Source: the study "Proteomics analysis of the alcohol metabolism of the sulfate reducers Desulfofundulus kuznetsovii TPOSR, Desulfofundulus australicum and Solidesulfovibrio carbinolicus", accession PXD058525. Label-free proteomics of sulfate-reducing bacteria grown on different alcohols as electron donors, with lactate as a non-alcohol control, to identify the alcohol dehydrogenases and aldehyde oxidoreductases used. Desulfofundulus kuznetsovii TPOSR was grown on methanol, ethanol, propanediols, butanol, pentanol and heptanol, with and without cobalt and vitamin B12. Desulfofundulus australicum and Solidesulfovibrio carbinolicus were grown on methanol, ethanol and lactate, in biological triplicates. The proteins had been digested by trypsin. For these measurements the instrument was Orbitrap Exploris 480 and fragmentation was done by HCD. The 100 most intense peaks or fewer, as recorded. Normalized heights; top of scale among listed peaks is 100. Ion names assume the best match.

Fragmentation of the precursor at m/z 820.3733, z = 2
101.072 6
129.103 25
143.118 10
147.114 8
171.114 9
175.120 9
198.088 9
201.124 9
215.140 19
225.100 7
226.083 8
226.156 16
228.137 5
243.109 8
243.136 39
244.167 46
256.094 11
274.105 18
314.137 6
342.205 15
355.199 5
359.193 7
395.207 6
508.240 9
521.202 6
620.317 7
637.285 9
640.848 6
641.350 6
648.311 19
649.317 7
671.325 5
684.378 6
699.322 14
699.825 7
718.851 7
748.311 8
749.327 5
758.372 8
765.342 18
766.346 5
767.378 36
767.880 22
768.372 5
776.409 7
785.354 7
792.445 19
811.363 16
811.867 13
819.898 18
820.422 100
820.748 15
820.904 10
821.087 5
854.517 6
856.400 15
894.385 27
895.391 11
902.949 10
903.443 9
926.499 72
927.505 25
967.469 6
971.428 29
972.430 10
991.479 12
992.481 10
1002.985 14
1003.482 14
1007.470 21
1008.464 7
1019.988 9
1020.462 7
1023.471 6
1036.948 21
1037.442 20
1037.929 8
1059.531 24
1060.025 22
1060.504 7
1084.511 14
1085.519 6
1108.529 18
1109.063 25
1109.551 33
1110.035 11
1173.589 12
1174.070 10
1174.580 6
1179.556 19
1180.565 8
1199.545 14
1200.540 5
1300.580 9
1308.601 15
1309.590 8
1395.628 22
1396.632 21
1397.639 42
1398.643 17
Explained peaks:
mz,ion
1397.64,y12
971.43,y8
1398.64,y12 isotope
811.36,p-H2O²⁺
856.40,y7
1084.51,y9
699.32,y12²⁺
1199.55,y10
811.87,p-H2O²⁺ isotope
972.43,y8 isotope
1300.58,y11
175.12,y1
243.11,b2
226.08,b2-NH3
785.35,y6
699.83,y12²⁺ isotope
225.10,b2-H2O
395.21,y3
1085.52,y9 isotope
101.07,a1
1200.54,y10 isotope
671.33,y5
Sequence: QNPTDIDANFEYGR
Estimated confidence: 99%
Next best: -
Chemical formula: C70H102N20O26; Precursor error: +2.8 ppm; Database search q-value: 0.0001; Protein match: Peptidase M48 (C3Y92_07035, A0A4P6HPC3); Location: 373-386; Order not fixed by the main ion series: Q1-N2, F10-E11, Y12-G13
Probably co-isolated: IEVLAERDPKEATLEQEAMMR, 3+, precursor 820.42. Ions: b2 243.14, b3 342.21, y4 508.24, y5 637.29, y6 765.34, y7 894.39, b8 926.50, y8 1007.47, y10 1179.56, y11 1308.60